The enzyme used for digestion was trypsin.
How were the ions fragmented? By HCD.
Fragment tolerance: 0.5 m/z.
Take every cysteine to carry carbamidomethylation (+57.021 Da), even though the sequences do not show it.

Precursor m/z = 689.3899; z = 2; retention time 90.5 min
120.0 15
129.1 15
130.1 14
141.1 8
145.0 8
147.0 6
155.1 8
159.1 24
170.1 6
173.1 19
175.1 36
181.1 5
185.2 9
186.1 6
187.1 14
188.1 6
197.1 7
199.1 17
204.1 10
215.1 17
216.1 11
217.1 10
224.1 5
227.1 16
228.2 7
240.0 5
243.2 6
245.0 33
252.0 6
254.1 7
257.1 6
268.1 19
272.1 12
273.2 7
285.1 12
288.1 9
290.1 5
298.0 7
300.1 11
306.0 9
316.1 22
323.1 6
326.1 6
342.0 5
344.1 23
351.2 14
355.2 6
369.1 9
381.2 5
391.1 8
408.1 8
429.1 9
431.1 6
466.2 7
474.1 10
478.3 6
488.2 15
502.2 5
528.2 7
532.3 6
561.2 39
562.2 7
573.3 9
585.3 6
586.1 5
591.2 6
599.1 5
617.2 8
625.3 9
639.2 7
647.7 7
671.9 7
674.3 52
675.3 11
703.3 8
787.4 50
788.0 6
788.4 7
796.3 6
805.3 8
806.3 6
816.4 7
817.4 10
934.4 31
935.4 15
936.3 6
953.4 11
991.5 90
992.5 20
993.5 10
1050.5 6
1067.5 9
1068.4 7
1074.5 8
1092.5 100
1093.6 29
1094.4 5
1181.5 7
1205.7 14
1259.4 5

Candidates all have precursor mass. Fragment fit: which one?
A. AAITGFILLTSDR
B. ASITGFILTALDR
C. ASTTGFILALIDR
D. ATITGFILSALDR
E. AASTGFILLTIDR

Best fit: D

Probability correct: 99%
Ions assigned: 120.0: imm(F), 145.0: a2, 155.1: b2-H2O, 173.1: b2, 175.1: y1, 268.1: b3-H2O, 272.1: y2-H2O, 290.1: y2, 369.1: b4-H2O, 474.1: y4, 561.2: y5, 562.2: y5 13C, 573.3: b6-H2O, 591.2: b6, 674.3: y6, 675.3: y6 13C, 787.4: y7, 817.4: b8, 934.4: y8, 935.4: y8 13C, 991.5: y9, 992.5: y9 13C, 1074.5: y10-H2O, 1092.5: y10, 1093.6: y10 13C, 1205.7: y11